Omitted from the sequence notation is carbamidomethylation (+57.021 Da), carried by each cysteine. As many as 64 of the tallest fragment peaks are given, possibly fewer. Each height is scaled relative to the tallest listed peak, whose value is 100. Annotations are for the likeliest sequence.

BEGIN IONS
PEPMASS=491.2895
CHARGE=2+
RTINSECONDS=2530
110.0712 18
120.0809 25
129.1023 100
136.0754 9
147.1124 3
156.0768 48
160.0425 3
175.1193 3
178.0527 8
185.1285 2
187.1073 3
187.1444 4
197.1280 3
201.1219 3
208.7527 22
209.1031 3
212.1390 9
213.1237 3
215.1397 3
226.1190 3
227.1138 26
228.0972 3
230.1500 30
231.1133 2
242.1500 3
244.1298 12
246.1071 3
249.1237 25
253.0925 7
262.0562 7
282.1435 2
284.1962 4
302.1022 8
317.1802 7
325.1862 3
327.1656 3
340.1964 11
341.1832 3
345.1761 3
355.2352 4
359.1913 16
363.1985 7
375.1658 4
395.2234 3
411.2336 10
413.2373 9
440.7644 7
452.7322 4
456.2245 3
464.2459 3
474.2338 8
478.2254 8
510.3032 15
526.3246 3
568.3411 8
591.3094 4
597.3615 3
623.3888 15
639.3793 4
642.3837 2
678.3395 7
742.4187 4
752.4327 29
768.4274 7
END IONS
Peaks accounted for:
mz,ion
110.0712,H immonium
156.0768,y_1
209.1031,y_2-H2O
212.1390,b_2-H2O
213.1237,b_2-NH3
227.1138,y_2
230.1500,b_2
284.1962,int. IVA
340.1964,y_3
341.1832,b_3-H2O
355.2352,int. VALA
359.1913,b_3
411.2336,y_4
413.2373,int. EIVA
440.7644,y_8^2
510.3032,y_5
623.3888,y_6
642.3837,b_6
752.4327,y_7
Putative peptide: TKEIVALAH
Est. probability: 99%
Modified residues: none
Chemical formula: C44H76N12O13
Theoretical neutral mass: 980.5655 Da
Precursor error: -1.1 ppm
Intensity explained: 42%
Bonds covered: 8 of 8
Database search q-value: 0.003

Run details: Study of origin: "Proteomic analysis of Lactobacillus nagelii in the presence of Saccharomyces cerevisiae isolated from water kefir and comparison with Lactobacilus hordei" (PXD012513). Conditions of this sample: organism: Liquorilactobacillus hordei; strain: TMW 1.1822; material: whole culture cells; treatment: none (single culture); time: 10 hour; medium: water kefir medium. Proteolysis was carried out with trypsin. The spectra come from Q Exactive HF, and fragmentation was by HCD.